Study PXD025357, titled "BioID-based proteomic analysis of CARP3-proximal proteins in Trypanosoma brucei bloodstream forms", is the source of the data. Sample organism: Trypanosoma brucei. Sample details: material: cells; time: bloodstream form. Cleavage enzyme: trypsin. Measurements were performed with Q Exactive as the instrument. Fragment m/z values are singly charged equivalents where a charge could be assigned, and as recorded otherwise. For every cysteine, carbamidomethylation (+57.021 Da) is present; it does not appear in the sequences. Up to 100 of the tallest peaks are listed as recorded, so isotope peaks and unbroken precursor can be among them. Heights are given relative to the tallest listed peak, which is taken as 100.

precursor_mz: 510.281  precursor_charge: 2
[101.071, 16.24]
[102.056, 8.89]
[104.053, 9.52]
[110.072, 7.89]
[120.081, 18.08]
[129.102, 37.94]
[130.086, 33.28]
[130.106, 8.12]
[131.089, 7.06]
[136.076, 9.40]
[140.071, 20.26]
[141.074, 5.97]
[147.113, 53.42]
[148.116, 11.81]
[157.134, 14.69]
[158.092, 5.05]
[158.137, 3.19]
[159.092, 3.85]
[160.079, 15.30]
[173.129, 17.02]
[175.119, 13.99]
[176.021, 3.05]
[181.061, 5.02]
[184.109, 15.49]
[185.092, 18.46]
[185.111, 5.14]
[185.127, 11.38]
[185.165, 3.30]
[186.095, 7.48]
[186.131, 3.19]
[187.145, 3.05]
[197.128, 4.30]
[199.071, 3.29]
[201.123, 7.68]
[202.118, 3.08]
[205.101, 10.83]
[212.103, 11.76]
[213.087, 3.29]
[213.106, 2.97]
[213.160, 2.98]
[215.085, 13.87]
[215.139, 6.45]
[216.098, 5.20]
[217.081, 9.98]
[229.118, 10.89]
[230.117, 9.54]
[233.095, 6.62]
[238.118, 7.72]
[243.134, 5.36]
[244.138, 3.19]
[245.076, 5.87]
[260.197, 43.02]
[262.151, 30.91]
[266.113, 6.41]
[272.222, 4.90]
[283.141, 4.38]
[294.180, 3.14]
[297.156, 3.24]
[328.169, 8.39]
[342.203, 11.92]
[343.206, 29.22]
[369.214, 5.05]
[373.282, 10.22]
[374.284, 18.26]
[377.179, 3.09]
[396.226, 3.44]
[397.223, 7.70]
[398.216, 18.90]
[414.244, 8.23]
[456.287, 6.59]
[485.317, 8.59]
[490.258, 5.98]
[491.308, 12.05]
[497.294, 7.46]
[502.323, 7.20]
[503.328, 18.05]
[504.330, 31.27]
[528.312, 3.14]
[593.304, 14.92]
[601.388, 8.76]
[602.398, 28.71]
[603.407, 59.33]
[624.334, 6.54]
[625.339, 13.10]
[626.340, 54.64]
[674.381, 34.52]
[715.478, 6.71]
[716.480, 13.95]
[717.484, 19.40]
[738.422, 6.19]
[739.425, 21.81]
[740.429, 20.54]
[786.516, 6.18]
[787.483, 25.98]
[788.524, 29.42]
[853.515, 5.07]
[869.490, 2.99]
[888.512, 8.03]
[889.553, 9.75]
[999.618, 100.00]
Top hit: MTLALLDSR
Confidence in the match: 90%
Calculated monoisotopic mass: 1018.5481 Da
Matched intensity: 11%
Bonds covered: 7 of 8
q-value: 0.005
From protein: Flagellar attachment zone protein 1 conserved domain-containing protein (Tb04.29M18.730, Q583I7)
Order not shown by the fragments: A4-L5
Peaks accounted for:
m/z 104.05: Imm-M
m/z 158.09: y1-NH3
m/z 175.12: y1
m/z 205.10: a2
m/z 215.09: b2-H2O
m/z 233.10: b2
m/z 244.14: y2-H2O
m/z 262.15: y2
m/z 328.17: b3-H2O
m/z 377.18: y3
m/z 490.26: y4
m/z 674.38: y6
m/z 888.51: y8